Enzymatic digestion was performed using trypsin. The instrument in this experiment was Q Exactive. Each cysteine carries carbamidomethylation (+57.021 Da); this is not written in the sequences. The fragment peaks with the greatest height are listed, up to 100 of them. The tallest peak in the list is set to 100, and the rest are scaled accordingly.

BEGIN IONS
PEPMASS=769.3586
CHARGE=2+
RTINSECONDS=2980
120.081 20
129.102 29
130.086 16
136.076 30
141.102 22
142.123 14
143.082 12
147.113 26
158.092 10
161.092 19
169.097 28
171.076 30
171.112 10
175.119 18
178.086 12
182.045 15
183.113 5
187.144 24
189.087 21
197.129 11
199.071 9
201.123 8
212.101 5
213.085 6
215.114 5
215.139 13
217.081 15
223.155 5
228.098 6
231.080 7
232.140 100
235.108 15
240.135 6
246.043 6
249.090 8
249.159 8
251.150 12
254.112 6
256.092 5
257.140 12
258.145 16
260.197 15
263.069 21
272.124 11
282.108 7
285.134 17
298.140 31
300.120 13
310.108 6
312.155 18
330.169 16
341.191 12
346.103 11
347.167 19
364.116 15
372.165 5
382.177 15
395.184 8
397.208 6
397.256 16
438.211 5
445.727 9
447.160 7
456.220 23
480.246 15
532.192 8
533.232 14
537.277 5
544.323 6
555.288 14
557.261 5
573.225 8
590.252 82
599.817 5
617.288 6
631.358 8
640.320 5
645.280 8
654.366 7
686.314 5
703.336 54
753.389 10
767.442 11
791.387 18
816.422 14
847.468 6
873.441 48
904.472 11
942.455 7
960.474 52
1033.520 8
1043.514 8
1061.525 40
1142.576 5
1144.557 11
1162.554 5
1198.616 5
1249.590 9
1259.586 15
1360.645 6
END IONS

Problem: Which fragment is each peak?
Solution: 175.119 = y1+ | 232.140 = y2+ | 347.167 = y3+ | 533.232 = y5+ | 590.252 = y6+ | 703.336 = y7+ | 816.422 = y8+ | 873.441 = y9+ | 960.474 = y10+ | 1061.525 = y11+ | 215.139 = b2+ | 330.169 = b3+ | 158.092 = y1-NH3+ | 215.114 = y2-NH3+ | 573.225 = y6-NH3+ | 686.314 = y7-NH3+ | 1043.514 = y11-H2O+ | 1144.557 = y12-CH4SO+ | 1259.586 = y13-CH4SO+ | 197.129 = b2-H2O+ | 312.155 = b3-H2O+ | 187.144 = a2+ | 240.135 = internal-SGL-H2O | 258.145 = internal-SGL | 364.116 = internal-TDM[+15.9949]

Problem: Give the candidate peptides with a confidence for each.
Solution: ITDM[+15.9949]TSGLLGGEDGR (near certain, 99%)

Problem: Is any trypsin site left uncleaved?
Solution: Count: 0.

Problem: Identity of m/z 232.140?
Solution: The peak at m/z 232.140 is y2+: the last 2 residues (GR), charge 1+.